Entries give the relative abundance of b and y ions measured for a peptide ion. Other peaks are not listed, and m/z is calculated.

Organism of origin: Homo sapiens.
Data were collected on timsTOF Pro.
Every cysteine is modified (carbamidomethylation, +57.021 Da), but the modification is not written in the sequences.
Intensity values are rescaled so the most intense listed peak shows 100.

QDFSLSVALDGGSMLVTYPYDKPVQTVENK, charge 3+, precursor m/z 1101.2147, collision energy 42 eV
390.1983 [66] y3 / 478.1932 [43] b4 / 590.3144 [51] y5 / 591.2773 [61] b5 / 678.3093 [34] b6
709.3698 [57] y12++ / 718.3730 [45] y6 / 777.3777 [100] b7 / 848.4149 [33] b8 / 961.4989 [28] b9
1056.5377 [75] y18++ / 1076.5259 [22] b10 / 1085.0485 [43] y19++ / 1113.5592 [46] y20++ / 1133.5474 [37] b11
1171.0726 [69] y21++ / 1190.5688 [20] b12 / 1227.6147 [40] y22++ / 1263.1333 [40] y23++ / 1312.6675 [22] y24++
1356.1835 [34] y25++ / 1356.6649 [63] b25++ / 1412.7255 [67] y26++ / 1417.7322 [13] y12 / 1456.7229 [60] b27++
1521.7253 [37] b15

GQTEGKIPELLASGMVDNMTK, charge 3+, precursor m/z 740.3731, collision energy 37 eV
287.1350 [52] b3 / 379.2010 [29] y3 / 470.7404 [51] b9++ / 473.1991 [26] b5 / 491.7202 [88] y9++
493.2439 [12] y4 / 527.2824 [55] b10++ / 583.8244 [50] b11++ / 601.2940 [81] b6 / 608.2708 [42] y5
691.3698 [54] b14++ / 707.3392 [61] y6 / 714.3781 [38] b7 / 806.4242 [56] b16++ / 838.3798 [45] y7
895.4012 [57] y8 / 902.4708 [27] y17++ / 940.4734 [50] b9 / 966.9921 [47] y18++ / 982.4332 [57] y9
1017.5159 [47] y19++ / 1053.4703 [100] y10 / 1053.5575 [21] b10 / 1166.5544 [35] y11 / 1505.7339 [30] y14

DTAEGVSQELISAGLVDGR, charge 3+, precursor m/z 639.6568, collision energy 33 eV
232.1404 [28] y2 / 347.1674 [44] y3 / 417.1616 [66] b4 / 446.2358 [25] y4 / 474.1831 [35] b5
559.3198 [44] y5 / 573.2515 [20] b6 / 616.3413 [69] y6 / 672.8595 [44] y13++ / 687.3784 [23] y7
774.4105 [100] y8 / 788.3421 [16] b8 / 887.4945 [14] y9 / 917.3847 [9] b9 / 1000.5786 [16] y10
1030.4688 [23] b10

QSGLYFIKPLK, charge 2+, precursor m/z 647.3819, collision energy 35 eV
216.0979 [13] b2 / 260.1969 [5] y2 / 273.1194 [13] b3 / 357.2496 [9] y3 / 386.2034 [13] b4
485.3446 [39] y4 / 549.2667 [5] b5 / 598.4286 [34] y5 / 696.3351 [9] b6 / 745.4971 [98] y6
809.4192 [12] b7 / 908.5604 [100] y7 / 937.5142 [4] b8 / 1021.6445 [12] y8 / 1034.5669 [6] b9
1078.6659 [39] y9 / 1147.6510 [4] b10 / 1165.6980 [12] y10

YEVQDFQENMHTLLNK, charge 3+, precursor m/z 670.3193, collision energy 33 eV
261.1557 [63] y2 / 293.1132 [71] b2 / 392.1816 [97] b3 / 487.3239 [52] y4 / 520.2402 [74] b4
550.2819 [80] y9++ / 588.3715 [51] y5 / 614.3112 [79] y10++ / 635.2672 [86] b5 / 687.8453 [64] y11++
725.4304 [51] y6 / 745.3588 [100] y12++ / 809.3881 [80] y13++ / 856.4709 [18] y7 / 858.9223 [78] y14++
970.5139 [54] y8 / 1099.5564 [39] y9

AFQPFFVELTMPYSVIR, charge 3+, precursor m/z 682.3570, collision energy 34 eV
219.1128 [17] b2 / 347.1714 [21] b3 / 367.7134 [37] y6++ / 474.3035 [17] y4 / 637.3668 [21] y5
734.4196 [100] y6 / 738.3610 [12] b6 / 837.4294 [10] b7 / 865.4600 [17] y7 / 966.4720 [14] b8
966.5077 [26] y8 / 1079.5918 [23] y9 / 1208.6344 [23] y10 / 1311.6442 [23] b11 / 1454.7712 [25] y12

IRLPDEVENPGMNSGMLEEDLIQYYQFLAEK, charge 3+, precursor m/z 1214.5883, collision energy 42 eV
460.2766 [38] y4 / 582.3064 [100] b10++ / 595.3562 [47] b5 / 607.3450 [46] y5 / 805.3856 [54] b15++
898.4669 [11] y7 / 927.4479 [79] b17++ / 952.5098 [41] b8 / 991.9692 [44] b18++ / 1056.4905 [46] b19++
1061.5303 [33] y8 / 1066.5527 [36] b9 / 1114.0039 [58] b20++ / 1170.5459 [46] b21++ / 1189.5887 [36] y9
1211.5688 [51] y20++ / 1227.0880 [24] b22++ / 1291.1173 [27] b23++ / 1302.6729 [12] y10 / 1351.6675 [24] b12
1372.6489 [46] b24++ / 1415.7570 [12] y11 / 1454.1805 [32] b25++ / 1686.7861 [28] y29++

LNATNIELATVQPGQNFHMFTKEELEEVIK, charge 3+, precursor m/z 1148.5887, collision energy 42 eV
514.2620 [60] b5 / 627.3461 [47] b6 / 756.3887 [37] b7 / 859.4771 [18] y7 / 869.4727 [43] b8
940.5098 [65] b9 / 988.5197 [34] y8 / 1041.5575 [38] b10 / 1140.6259 [58] b11 / 1152.5701 [70] y19++
1202.1042 [63] y20++ / 1252.6282 [54] y21++ / 1268.6844 [100] b12 / 1288.1467 [89] y22++ / 1409.2100 [64] y24++
1522.7736 [37] y26++ / 1573.2974 [64] y27++

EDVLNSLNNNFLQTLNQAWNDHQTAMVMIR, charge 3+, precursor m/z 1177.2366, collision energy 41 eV
245.0768 [70] b2 / 344.1452 [58] b3 / 457.2293 [39] b4 / 543.7810 [75] y9++ / 571.2722 [47] b5
658.3043 [35] b6 / 907.9249 [94] y15++ / 999.4742 [34] b9 / 1079.0200 [63] y18++ / 1113.5171 [52] b10
1201.5817 [100] y10 / 1209.0963 [63] y20++ / 1315.6245 [47] y11 / 1373.6696 [54] b12 / 1436.7028 [75] y24++
1537.2402 [42] y26++

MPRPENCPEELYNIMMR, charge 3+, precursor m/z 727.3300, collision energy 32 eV
491.7153 [5] b8++ / 550.2840 [23] y4 / 556.2366 [30] b9++ / 620.7579 [28] b10++ / 648.3098 [28] y10++
664.3269 [55] y5 / 725.3399 [19] b6 / 728.3251 [100] y11++ / 758.8316 [23] b12++ / 785.3466 [17] y12++
827.3903 [26] y6 / 872.3951 [13] b14++ / 885.3705 [23] b7 / 940.4743 [21] y7 / 976.4448 [14] y15++
982.4233 [16] b8 / 1069.5168 [16] y8 / 1111.4659 [15] b9 / 1198.5594 [13] y9 / 1240.5085 [7] b10
1295.6123 [7] y10 / 1353.5925 [12] b11